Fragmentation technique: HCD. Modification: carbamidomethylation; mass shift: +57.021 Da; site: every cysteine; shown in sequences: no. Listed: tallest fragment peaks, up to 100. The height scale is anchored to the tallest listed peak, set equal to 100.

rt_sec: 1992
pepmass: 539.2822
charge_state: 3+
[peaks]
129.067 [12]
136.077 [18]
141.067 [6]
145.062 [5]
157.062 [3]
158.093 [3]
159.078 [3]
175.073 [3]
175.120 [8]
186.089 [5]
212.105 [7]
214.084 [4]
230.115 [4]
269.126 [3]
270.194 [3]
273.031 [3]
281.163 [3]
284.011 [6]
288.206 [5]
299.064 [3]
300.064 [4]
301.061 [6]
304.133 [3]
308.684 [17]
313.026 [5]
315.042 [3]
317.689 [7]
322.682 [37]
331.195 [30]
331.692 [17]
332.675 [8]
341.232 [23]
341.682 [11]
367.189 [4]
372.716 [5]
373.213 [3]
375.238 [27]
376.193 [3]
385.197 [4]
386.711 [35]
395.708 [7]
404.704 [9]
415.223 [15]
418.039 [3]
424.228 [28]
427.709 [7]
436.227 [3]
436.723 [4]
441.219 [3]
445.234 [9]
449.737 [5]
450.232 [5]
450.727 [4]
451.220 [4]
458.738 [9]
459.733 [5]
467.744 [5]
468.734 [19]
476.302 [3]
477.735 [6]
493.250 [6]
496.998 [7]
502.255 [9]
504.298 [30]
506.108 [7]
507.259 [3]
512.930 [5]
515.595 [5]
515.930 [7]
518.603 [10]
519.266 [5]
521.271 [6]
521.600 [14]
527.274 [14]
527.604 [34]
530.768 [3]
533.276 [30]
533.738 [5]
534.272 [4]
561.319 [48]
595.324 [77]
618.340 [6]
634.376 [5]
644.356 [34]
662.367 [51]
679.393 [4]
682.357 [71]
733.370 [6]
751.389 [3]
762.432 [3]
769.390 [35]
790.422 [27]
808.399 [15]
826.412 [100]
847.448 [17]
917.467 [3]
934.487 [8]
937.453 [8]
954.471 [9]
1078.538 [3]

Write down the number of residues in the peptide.
Residues: 15.

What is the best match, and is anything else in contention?
RIAYGTQGSSGYSLR
Confidence in the match: high, 99%

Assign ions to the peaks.
175.120 y1
288.206 y2
375.238 y3
595.324 y5
682.357 y6
341.682 y6(2+)
769.390 y7
385.197 y7(2+)
826.412 y8
954.471 y9
477.735 y9(2+)
270.194 b2
341.232 b3
504.298 b4
561.319 b5
281.163 b5(2+)
662.367 b6
790.422 b7
847.448 b8
424.228 b8(2+)
934.487 b9
467.744 b9(2+)
1078.538 b11
158.093 y1-17
521.271 y4-17
332.675 y6-18(2+)
376.193 y7-18(2+)
808.399 y8-18
404.704 y8-18(2+)
937.453 y9-17
468.734 y9-18(2+)
644.356 b6-18
322.682 b6-18(2+)
386.711 b7-18(2+)
415.223 b8-18(2+)
458.738 b9-18(2+)
502.255 b10-18(2+)
530.768 b11-18(2+)
476.302 a4
634.376 a6
762.432 a7
533.276 precursor-18(3+)
141.067 internal GT-18
145.062 internal GS
157.062 internal SS-18
159.078 internal GT
175.073 internal SS
186.089 internal QG
212.105 internal TQ-18
230.115 internal TQ
136.077 imm(Y)